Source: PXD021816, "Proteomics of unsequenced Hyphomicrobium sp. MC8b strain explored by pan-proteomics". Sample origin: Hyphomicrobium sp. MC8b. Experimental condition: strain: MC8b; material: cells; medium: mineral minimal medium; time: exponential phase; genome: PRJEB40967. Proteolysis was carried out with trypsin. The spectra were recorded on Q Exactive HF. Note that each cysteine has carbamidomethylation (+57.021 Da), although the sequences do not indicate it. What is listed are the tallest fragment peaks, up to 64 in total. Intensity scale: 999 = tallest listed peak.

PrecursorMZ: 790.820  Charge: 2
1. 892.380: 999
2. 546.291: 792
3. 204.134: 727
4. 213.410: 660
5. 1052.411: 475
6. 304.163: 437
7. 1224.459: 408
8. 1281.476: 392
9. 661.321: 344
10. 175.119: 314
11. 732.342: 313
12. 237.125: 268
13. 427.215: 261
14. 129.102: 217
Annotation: 175.12 = y1 +R, 304.16 = y2 +E, 546.29 = y4 +LE, 661.32 = y5 +D, 732.34 = y6 +A, 892.38 = y7 +C, 1052.41 = y8 +C, 1224.46 = y10 +GD, 1281.48 = y11 +G
Proposed peptides:
  ADLGGDCCADLEER (prob. 0.99)
Modifications: only the fixed ones
Formula: C60H97N19O27S2
Share of listed intensity explained: 68%
Bond coverage: 9 of 13
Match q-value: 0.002
Cleavage: one end was not made by the enzyme
Order not shown by the fragments: A1-L3, G5-D6, L11-E12